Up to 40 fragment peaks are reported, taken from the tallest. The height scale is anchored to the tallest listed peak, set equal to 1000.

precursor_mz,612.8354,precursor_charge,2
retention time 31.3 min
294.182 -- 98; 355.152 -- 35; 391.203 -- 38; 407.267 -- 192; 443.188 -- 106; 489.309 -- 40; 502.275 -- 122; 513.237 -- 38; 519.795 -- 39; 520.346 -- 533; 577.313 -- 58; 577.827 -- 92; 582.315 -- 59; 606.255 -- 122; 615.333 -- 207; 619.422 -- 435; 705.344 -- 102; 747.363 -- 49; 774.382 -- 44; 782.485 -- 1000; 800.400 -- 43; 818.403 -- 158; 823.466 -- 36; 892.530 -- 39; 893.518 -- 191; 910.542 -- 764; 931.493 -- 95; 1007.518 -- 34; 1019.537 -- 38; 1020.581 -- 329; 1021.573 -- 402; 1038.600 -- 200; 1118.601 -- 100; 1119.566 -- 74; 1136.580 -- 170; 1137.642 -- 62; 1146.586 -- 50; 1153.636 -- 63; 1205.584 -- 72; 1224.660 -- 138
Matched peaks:
  294.182 y2 +FK
  407.267 y3 +L
  520.346 y4 +L
  619.422 y5 +V
  782.485 y6 +Y
  910.542 y7 +Q
  1038.600 y8 +Q
  519.795 y8^2+
  1153.636 y9 +D
  577.313 y9^2+
  443.188 b4
  606.255 b5 +Y
  818.403 b7 +VL
  931.493 b8 +L
  893.518 y7-NH3
  1021.573 y8-NH3
  1136.580 y9-NH3
  800.400 b7-H2O
  1224.660 precursor
  489.309 internal YVLL
Suggested sequence: ADQQYVLLFK
Estimated confidence: almost certain
PTMs: none
Calculated monoisotopic mass: 1223.6550 Da
Cleavages seen: 8 of 9
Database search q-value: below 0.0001
Protein: Dynein light chain (AM587_10004068, W2MNG3)
Position in protein: 105-114
Precursor neutral mass: 1223.656 Da

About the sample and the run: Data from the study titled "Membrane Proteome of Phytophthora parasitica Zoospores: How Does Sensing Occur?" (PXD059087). Source organism: Phytophthora nicotianae. Sample conditions: material: zoospore flagella membrane fraction; time: zoospore stage; medium: V8 liquid medium, then 2% water agar for 7 days, zoospores released in water; extract: membrane-enriched (Mem-PER), SDS-PAGE gel band in-gel tryptic digest. Proteins were proteolysed with trypsin. The spectra were recorded on timsTOF Pro.